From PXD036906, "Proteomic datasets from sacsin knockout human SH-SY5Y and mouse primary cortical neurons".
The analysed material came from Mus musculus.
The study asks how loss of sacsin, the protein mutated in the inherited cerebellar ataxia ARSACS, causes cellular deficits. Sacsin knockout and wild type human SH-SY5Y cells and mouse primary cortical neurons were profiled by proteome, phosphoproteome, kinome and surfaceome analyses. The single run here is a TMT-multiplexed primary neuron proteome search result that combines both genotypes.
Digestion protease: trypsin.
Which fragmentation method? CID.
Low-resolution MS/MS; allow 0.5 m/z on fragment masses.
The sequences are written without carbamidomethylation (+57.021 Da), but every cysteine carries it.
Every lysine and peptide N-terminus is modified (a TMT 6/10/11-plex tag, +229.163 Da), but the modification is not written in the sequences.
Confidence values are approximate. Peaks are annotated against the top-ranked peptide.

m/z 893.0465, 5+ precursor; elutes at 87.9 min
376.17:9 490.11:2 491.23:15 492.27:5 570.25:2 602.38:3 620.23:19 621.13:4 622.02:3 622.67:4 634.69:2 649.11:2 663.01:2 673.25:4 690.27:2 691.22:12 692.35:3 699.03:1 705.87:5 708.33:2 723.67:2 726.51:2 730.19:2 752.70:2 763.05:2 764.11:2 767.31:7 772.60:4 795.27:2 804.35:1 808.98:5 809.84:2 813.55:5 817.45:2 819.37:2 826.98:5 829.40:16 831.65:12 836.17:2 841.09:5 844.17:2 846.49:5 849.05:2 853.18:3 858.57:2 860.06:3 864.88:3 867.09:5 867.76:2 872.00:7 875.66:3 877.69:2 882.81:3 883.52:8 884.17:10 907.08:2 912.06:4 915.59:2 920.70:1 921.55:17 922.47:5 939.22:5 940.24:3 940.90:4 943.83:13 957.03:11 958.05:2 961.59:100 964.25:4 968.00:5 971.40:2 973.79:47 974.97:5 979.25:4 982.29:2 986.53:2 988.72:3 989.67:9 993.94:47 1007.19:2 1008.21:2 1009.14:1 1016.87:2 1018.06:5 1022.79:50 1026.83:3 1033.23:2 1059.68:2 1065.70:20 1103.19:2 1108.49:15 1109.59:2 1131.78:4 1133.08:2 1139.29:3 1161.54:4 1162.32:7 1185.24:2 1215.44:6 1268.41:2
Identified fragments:
b21(3+) 1022.79
b20(3+) 973.79
y3 620.23
b18(3+) 921.55
b16(3+) 829.40
b23(3+) 1108.49
y2 491.23
y4 691.22
y1 376.17
b17(3+) 883.52
y2 13C 492.27
y3 13C 621.13
y4-H2O 673.25
y4 13C 692.35
y5 819.37
y8 1268.41
ID: RHPYFYAPELLYYANKYNGVFQECCQAEDK
Conf.: 0.99
Alternative assignments: -
PTMs: only the fixed ones
Formula: C196[13C]12H301N46[15N]3O56S2
Calculated monoisotopic mass: 4460.1967 Da
Mass error: -0.1 ppm
Share of listed intensity explained: 34%
Bond coverage: 12 of 29
Species: Bos taurus
Observed mass: 4460.196 Da
Order not shown by the fragments: R1-K16, G19-V20